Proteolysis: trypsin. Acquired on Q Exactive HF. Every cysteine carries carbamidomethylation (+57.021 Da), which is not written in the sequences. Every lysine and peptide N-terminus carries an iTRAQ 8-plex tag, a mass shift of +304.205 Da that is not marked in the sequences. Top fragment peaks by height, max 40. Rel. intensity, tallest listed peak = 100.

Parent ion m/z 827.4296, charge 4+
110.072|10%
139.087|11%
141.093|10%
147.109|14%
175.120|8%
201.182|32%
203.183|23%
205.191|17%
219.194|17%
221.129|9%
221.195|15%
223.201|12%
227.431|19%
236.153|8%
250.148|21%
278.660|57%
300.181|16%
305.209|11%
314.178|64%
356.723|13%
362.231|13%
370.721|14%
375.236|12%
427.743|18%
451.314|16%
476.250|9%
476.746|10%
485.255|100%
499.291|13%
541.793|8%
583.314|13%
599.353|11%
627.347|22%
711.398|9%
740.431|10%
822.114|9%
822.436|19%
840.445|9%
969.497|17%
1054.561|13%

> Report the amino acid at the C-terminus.
K, that is, lysine.

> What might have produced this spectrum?
- GHGAINDLTFTEEVDMKEMEK | 99%

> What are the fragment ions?
110.072 is imm. H | 250.148 is b2^2 | 278.660 is b3^2 | 305.209 is whole tag | 314.178 is b4^2 | 362.231 is b1 | 370.721 is b5^2 | 427.743 is b6^2 | 451.314 is y1 | 476.250 is b7-H2O^2 | 476.746 is b7-NH3^2 | 485.255 is b7^2 | 499.291 is b2 | 541.793 is b8^2 | 583.314 is b9-H2O^2 | 599.353 is a4 | 627.347 is b4 | 711.398 is y3 | 740.431 is b5 | 822.436 is y4-H2O | 840.445 is y4 | 969.497 is b7

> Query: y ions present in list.
y1, y3 and y4.

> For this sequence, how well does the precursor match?
Calculated m/z 827.4333 implies an error of -4.4 ppm.

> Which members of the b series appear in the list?
b1, b2, b3, b4, b5, b6, b7 and b8.

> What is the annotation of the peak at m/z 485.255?
m/z: 485.255 | Ion: b7^2 | Description: the first 7 residues (GHGAIND), charge 2+